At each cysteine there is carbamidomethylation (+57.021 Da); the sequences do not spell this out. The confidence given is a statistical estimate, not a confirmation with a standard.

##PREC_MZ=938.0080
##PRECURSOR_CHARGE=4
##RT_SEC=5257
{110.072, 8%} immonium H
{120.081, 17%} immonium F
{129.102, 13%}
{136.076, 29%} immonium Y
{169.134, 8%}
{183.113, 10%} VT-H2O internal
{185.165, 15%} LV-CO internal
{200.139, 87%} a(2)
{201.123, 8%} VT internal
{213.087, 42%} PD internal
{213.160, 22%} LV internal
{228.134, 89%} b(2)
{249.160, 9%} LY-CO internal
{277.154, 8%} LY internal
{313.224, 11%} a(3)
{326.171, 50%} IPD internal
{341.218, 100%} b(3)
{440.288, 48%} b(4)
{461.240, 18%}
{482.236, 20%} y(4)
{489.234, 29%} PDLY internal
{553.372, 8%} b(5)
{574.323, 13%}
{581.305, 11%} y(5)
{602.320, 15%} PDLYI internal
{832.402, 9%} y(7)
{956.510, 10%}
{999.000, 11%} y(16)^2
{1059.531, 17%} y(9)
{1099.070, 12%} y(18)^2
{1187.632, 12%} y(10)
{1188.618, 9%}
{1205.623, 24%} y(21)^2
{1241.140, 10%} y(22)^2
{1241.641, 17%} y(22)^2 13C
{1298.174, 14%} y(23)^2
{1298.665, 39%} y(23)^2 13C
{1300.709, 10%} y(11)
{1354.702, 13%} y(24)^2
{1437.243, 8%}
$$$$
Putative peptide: NILVIPDLYINAGGVTVSFFEWLKNLNHVSYGR (prob. 99%)
Precursor error: +6.7 ppm
Backbone bonds with an ion: 16 of 32
Precursor neutral mass: 3748.003 Da

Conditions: Proteolytic enzyme: trypsin. The measurements used Q Exactive Plus as the mass spectrometer and HCD for fragmentation.